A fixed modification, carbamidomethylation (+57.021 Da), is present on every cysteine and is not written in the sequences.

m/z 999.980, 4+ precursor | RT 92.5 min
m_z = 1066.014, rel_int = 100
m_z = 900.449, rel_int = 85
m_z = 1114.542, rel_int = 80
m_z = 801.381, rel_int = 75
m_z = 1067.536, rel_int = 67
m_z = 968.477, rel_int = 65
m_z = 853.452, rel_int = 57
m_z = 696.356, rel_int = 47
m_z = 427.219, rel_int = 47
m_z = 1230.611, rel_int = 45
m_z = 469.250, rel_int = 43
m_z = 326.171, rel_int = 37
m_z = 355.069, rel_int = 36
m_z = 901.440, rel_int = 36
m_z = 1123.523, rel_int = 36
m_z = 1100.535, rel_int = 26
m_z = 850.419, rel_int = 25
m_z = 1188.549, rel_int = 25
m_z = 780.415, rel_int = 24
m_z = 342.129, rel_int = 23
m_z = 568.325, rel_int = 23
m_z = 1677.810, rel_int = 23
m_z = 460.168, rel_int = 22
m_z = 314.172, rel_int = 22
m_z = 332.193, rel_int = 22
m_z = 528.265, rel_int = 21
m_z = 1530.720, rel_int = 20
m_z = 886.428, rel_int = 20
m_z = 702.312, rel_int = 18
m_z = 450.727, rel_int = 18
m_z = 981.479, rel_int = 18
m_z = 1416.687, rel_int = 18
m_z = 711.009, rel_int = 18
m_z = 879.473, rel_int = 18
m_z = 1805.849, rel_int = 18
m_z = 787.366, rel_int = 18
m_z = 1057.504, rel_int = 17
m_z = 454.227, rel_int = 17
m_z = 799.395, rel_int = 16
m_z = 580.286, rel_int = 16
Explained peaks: 332.193 [y3], 469.250 [y4], 568.325 [y5], 853.452 [y8], 968.477 [y9], 1067.536 [y10], 1230.611 [y11], 1416.687 [y12], 1530.720 [y13], 1677.810 [y14], 1805.849 [y15], 1066.014 [y18^2], 711.009 [y18^3], 1123.523 [y19^2], 1057.504 [y18-NH3^2], 314.172 [int VVD], 326.171 [int PEV], 342.129 [int EDP], 427.219 [int TPEV], 454.227 [int PEVQ]
Plausible peptides:
1. (+43.01)-RTPEVTCVVVDVSHEDPEVQFNWYVDGVEVHNAK (0.90)
Modified residues: carbamylation on the N-terminus
Chemical formula: C175H262N48O58S
Calculated monoisotopic mass: 3995.8748 Da
Matched intensity: 53%
Protein's organism: Homo sapiens
Observed mass: 3995.891 Da
Order not fixed by the main ion series: R1-E15, P17-V19, G27-E29, N32-K34

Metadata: The analysed material came from Homo sapiens. Note that fragmentation was by HCD.